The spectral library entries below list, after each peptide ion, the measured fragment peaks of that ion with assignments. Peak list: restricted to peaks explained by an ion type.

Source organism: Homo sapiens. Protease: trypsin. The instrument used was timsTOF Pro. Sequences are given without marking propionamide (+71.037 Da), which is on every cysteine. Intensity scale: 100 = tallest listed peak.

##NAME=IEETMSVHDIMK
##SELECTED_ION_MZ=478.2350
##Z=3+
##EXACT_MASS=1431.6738
mass	norm. int.	assignment
366.18	19.26	int HDI
439.20	20.45	int SVHD
497.22	11.33	int HDIM
506.27	23.16	y4
578.27	8.42	b10++
625.31	8.46	y5-H2O
643.32	67.24	y5
742.39	21.03	y6
829.42	100.00	y7
960.47	39.60	y8
1061.52	26.54	y9
END
Est. probability: 99%